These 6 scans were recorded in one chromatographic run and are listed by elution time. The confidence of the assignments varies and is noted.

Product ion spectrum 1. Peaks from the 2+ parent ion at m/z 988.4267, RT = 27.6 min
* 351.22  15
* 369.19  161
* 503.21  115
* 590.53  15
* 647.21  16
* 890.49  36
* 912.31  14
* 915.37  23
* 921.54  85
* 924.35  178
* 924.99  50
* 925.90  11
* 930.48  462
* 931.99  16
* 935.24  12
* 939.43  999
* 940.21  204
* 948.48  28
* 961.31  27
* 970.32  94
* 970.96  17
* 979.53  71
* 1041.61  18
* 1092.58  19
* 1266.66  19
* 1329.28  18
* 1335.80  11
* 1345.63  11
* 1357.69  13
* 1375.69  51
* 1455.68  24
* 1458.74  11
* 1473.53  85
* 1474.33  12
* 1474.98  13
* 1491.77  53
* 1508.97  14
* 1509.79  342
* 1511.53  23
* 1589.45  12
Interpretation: (tmt)-ASDSGPSSSSSSSSS(ph)PPR (prob. 65%); alternatively (tmt)-ASDSGPSSSSSSS(ph)SSPPR (prob. 10%); alternatively (tmt)-ASDSGPSSSSSSSS(ph)SPPR (prob. 5%); alternatively other (prob. 20%)
Localization is not certain.
From protein: Drebrin (Dbn1, Q9QXS6) | Location: 330-347 | Neutral mass: 1974.839 Da
Assignments for the leading candidate: 369.19 (y3); 503.21 (b3); 890.49 (a8); 939.43 (precursor-H3PO4++); 979.53 (precursor-H2O++); 1375.69 (y15-H3PO4); 1455.68 (y15-H2O); 1473.53 (y15); 1474.33 (y15 13C); 1509.79 (b15-H3PO4)

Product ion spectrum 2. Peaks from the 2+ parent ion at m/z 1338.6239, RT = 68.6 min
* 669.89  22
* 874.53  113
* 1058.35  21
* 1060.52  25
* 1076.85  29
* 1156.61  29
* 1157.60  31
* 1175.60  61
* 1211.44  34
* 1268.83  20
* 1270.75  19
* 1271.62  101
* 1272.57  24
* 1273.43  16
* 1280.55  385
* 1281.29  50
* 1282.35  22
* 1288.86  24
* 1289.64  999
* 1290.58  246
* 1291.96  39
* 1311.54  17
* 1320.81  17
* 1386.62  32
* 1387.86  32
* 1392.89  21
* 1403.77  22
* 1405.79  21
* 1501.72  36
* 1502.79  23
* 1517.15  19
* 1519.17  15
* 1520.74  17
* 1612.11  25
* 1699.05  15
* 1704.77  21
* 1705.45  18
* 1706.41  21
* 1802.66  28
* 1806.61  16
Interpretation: (tmt)-TAK(tmt)DS(ph)DDDDDVTVTVDRDR (prob. 90%)
Calculated mass: 2675.2329 Da | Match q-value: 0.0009 | From protein: Syntaxin-1A (Stx1a, O35526) | Location: 10-28 | Neutral mass: 2675.233 Da
Assignments: 874.53 (b4); 1060.52 (y9); 1156.61 (b6); 1157.60 (y10-H2O); 1175.60 (y10); 1271.62 (b7); 1289.64 (precursor-H3PO4++); 1386.62 (b8); 1403.77 (b9-H3PO4); 1405.79 (y12); 1501.72 (b9); 1704.77 (y15-H3PO4); 1802.66 (y15)

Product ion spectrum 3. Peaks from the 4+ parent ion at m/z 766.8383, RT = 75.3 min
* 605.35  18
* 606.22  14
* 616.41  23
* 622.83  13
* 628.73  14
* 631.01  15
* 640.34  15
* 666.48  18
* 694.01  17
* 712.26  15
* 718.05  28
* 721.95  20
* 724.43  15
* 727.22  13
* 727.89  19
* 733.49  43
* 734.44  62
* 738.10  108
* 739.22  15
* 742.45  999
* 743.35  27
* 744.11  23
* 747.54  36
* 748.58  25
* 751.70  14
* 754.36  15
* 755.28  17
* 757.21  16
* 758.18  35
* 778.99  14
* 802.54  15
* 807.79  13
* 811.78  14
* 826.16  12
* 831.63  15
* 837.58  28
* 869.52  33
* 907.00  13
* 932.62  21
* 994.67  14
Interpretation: (tmt)-LDHELS(ph)LDRESEAGTGSSEHEDGER (prob. 30%); alternatively (tmt)-LDHELSLDRES(ph)EAGTGSSEHEDGER (prob. 25%); alternatively (tmt)-LDHELSLDRESEAGTGSS(ph)EHEDGER (prob. 15%); alternatively (tmt)-LDHELSLDRESEAGTGS(ph)SEHEDGER (prob. 10%); alternatively other (prob. 20%)
Localization is not certain.
Neutral mass: 3063.324 Da
Assignments for the leading candidate: 837.58 (b5)

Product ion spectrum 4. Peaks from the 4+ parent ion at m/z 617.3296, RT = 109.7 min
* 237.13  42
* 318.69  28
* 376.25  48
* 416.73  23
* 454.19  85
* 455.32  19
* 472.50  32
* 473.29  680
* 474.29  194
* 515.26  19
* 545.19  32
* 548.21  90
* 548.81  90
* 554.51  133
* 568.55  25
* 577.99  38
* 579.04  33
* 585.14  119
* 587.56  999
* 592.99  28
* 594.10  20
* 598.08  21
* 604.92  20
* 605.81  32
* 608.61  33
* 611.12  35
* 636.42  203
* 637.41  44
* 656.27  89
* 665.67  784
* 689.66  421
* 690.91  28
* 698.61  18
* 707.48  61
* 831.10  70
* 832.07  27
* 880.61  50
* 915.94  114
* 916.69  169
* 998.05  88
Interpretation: (tmt)-RY(ph)SDHAGPAIPSVVAYPK(tmt) (prob. 70%); alternatively (tmt)-RYS(ph)DHAGPAIPSVVAYPK(tmt) (prob. 25%)
Localization is not certain.
From protein: MAP/microtubule affinity-regulating kinase 3 (Mark3, Q03141) | Location: 417-434 | Neutral mass: 2465.289 Da
Assignments for the leading candidate: 237.13 (y2++); 318.69 (y3++); 376.25 (y1); 454.19 (b10-H2O+++ or b10-NH3+++); 473.29 (y2); 474.29 (y2 13C); 548.81 (b7++); 554.51 (b13+++); 587.56 (b14+++); 592.99 (y9-H2O++); 636.42 (y3); 665.67 (b16+++); 689.66 (b10++); 707.48 (y4); 831.10 (b13++); 880.61 (b14++); 915.94 (b15++)

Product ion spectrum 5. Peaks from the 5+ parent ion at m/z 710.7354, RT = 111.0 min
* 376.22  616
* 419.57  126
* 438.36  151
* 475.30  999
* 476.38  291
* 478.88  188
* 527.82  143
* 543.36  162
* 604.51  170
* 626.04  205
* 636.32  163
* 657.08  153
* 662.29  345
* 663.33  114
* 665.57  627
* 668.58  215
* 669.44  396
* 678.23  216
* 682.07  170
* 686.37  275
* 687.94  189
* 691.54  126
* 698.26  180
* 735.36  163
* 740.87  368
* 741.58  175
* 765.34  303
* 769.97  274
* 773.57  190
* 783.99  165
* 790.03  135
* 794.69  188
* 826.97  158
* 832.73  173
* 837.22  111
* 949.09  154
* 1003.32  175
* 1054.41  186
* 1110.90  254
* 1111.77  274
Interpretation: (tmt)-AEGAGT(ph)EEEGT(ph)PK(tmt)ESEPQAAADATEVK(tmt) (prob. 60%); alternatively (tmt)-AEGAGT(ph)EEEGTPK(tmt)ES(ph)EPQAAADATEVK(tmt) (prob. 15%); alternatively (tmt)-AEGAGTEEEGT(ph)PK(tmt)ES(ph)EPQAAADATEVK(tmt) (prob. 5%); alternatively other (prob. 20%)
Localization is not certain.
Neutral mass: 3548.641 Da
Assignments for the leading candidate: 376.22 (y1); 475.30 (y2); 476.38 (y2 13C); 604.51 (y3); 665.57 (y11++); 678.23 (y15+++); 691.54 (precursor-H3PO4^5); 698.26 (b6-H3PO4); 773.57 (y13++); 790.03 (y18+++); 1003.32 (b14++); 1054.41 (b8); 1110.90 (b16++ or b17-H3PO4++)

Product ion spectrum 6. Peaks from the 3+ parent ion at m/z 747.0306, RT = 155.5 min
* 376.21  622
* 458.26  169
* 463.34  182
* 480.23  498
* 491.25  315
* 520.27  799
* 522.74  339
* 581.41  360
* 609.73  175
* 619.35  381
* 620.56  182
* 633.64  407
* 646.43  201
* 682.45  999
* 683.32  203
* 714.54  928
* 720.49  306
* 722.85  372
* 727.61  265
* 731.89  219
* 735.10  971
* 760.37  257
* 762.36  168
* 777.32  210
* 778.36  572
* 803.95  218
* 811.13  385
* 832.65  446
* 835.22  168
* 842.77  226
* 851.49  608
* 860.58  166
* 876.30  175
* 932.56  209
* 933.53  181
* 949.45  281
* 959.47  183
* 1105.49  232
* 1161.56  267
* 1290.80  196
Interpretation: (tmt)-SLSES(ph)YELSSDLQDK(tmt) (prob. 50%); alternatively (tmt)-SLSESY(ph)ELSSDLQDK(tmt) (prob. 20%); alternatively (tmt)-SLS(ph)ESYELSSDLQDK(tmt) (prob. 10%); alternatively other (prob. 20%)
Localization is not certain.
From protein: IQ motif and SEC7 domain-containing protein 1 (Iqsec1, Q8R0S2) | Location: 104-118 | Neutral mass: 2238.070 Da
Assignments for the leading candidate: 376.21 (y1); 491.25 (y2); 609.73 (b8++); 619.35 (y3); 646.43 (b4); 714.54 (precursor-H3PO4+++); 762.36 (b12-H3PO4++); 811.13 (b12++); 932.56 (b14++); 1105.49 (b7)

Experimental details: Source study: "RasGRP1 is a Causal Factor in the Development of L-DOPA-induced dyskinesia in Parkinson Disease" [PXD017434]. In terms of species, the sample is from Mus musculus. The study asks how striatal RasGRP1 contributes to L-DOPA-induced dyskinesia in a 6-hydroxydopamine lesioned mouse model of Parkinson disease. Striatum from wild type and RasGRP1 knockout mice treated with L-DOPA was analysed by TMT-labelled phosphoproteomics, with both genotypes multiplexed in each plex. Recorded for this sample: material: striatum; treatment: L-DOPA; extract: phosphopeptide enrichment (Fe-NTA). Protein cleavage by trypsin. MS instrument: Orbitrap Fusion | fragmentation: CID. Fragments were measured at unit resolution, so match them within 0.5 m/z.